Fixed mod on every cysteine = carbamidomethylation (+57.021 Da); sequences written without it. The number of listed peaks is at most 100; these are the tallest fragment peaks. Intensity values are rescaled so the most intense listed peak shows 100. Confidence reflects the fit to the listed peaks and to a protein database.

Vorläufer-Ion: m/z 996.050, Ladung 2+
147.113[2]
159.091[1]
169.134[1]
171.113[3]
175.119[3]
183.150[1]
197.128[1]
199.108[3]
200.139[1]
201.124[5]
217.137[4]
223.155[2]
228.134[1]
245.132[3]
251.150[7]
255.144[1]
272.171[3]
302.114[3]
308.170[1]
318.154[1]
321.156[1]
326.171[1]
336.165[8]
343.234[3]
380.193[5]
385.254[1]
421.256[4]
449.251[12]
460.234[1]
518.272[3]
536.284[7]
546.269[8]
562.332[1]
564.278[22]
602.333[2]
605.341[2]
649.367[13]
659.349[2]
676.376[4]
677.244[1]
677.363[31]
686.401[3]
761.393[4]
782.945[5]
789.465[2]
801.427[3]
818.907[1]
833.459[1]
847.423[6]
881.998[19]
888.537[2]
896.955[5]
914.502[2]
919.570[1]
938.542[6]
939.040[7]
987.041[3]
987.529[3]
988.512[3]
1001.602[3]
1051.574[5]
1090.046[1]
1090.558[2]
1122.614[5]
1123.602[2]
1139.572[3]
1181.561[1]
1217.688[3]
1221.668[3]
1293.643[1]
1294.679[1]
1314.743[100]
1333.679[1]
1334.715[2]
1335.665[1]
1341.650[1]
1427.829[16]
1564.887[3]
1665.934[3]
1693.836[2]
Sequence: DLPTHLP[Oxidation]AEIVIAGYLPR - 40% or none of these - 60%
Observed mass: 1990.085 Da
What each peak is: PT-CO internal at 171.113, y1 at 175.119, PT internal at 199.108, a2 at 201.124, HL-CO internal at 223.155, HL internal at 251.150, y2-NH3 at 255.144, y2 at 272.171, PTH-H2O internal at 318.154, b3 at 326.171, PTH internal at 336.165, y3 at 385.254, LPTH internal at 449.251, a5 at 536.284, b5-H2O at 546.269, b5 at 564.278, y5 at 605.341, b12-H2O++ at 649.367, b6-H2O at 659.349, y6 at 676.376, b6 at 677.363, y14++ at 782.945, y7 at 789.465, y16++ at 881.998, y8 at 888.537, y17++ at 938.542, y17++ 13C at 939.040, precursor-H2O++ at 987.041, y12 at 1314.743, y13 at 1427.829, y14 at 1564.887, y15 at 1665.934

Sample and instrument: Species of origin: Methylocystis hydrogenophila. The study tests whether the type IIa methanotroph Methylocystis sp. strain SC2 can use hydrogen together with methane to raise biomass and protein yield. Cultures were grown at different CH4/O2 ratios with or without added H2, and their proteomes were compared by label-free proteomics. Recorded for this sample: strain: SC2; material: cells. Proteins were proteolysed with trypsin. The instrument used was Q Exactive.